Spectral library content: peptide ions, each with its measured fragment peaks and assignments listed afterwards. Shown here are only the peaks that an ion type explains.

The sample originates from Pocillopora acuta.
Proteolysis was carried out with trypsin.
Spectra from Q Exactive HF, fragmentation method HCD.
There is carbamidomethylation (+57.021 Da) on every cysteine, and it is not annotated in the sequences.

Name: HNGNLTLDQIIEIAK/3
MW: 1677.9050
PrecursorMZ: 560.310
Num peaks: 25
129.102 92 y1-H2O
147.113 44 y1
201.123 23 y2-NH3
215.139 24 internal LT
218.150 40 y2
229.118 27 internal LD
243.133 36 internal IE
244.093 40 internal DQ
252.108 32 b2
310.151 49 b6-H2O^2
331.234 40 y3
356.219 25 internal IIE
357.176 30 internal LDQ
423.173 86 b4
460.276 47 y4
508.263 20 a5
536.253 77 b5
573.361 100 y5
619.294 90 b6-H2O
637.301 53 b6
686.441 65 y6
797.477 25 y7-NH3
814.507 22 y7
929.528 49 y8
993.475 31 b9
Conf.: 0.99

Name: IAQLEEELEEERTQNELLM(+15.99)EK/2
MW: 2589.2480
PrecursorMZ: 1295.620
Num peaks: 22
258.146 5 y2-H2O
313.187 15 b3
359.194 9 y3-CH4SO
423.190 17 y3
536.277 11 y4
649.357 6 y5
813.396 7 b7
971.462 8 b16^2
1018.978 5 b17-H2O^2
1263.631 100 precursor-CH4SO^2
1277.641 13 y10
1286.625 13 precursor-H2O^2
1406.685 5 y11
1469.707 7 b12
1535.728 5 y12
1664.770 6 y13
1698.806 6 b14
1777.861 5 y14
1812.856 7 b15
1941.913 11 b16
2054.996 10 b17
2168.079 13 b18
Conf.: 0.90

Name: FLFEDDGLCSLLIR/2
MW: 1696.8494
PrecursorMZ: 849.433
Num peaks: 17
120.081 100 immonium F
173.128 7 internal SL-CO
175.119 22 y1
199.181 13 internal LL-CO
201.123 13 internal SL
227.175 8 internal LL
233.165 42 a2
249.123 9 internal FE-CO
261.160 31 b2
277.118 11 internal FE
288.203 9 y2
761.441 16 y6
931.546 17 y8
1046.580 16 y9
1161.598 26 y10
1290.631 19 y11
1437.707 21 y12
Conf.: 0.99